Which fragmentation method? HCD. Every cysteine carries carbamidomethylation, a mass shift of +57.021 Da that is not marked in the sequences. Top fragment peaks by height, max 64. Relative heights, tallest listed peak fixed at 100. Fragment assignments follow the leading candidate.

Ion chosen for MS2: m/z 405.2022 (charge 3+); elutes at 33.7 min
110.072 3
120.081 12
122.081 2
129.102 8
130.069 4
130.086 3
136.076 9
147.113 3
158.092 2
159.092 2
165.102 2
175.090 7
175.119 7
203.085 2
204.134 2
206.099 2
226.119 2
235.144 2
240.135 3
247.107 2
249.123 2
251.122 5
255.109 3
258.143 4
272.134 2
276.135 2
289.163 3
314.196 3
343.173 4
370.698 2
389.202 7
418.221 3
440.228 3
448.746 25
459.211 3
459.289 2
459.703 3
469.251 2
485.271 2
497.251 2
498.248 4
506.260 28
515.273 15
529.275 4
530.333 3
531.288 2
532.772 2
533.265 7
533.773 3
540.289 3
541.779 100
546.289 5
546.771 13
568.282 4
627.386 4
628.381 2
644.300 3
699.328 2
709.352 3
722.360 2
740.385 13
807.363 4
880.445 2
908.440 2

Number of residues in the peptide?
10 amino acid residues.

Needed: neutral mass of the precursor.
First m/z − 1.00728, then × 3: 1212.585 Da.

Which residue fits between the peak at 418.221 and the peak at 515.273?
The interval measures 97.052 and matches proline (P), residue mass 97.053.

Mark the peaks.
m/z 541.779: y9^2+
m/z 506.260: y8^2+
m/z 448.746: y7^2+
m/z 515.273: y4
m/z 740.385: y6
m/z 175.119: y1
m/z 175.090: a2
m/z 533.265: y9-NH3^2+
m/z 343.173: internal-ADR
m/z 258.143: y4^2+
m/z 498.248: y4-NH3
m/z 440.228: internal-ADRP
m/z 418.221: y3
m/z 158.092: y1-NH3
m/z 272.134: internal-DR
m/z 497.251: y8-H2O^2+
m/z 159.092: imm W
m/z 203.085: b2
m/z 226.119: internal-PQ
m/z 699.328: b6
m/z 532.772: y9-H2O^2+
m/z 370.698: y6^2+

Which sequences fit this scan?
MADRPQPGWR
Assignment confidence: 0.99

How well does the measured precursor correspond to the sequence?
With a calculated m/z of 405.2013, the error comes to +2.1 ppm.

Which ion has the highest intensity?
m/z 541.779 represents y9^2+, namely the last 9 residues (ADRPQPGWR), charge 2+.

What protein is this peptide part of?
FMR1 neighbor protein (FMR1NB, Q8N0W7), residues 49 to 58.

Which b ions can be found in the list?
b2 and b6.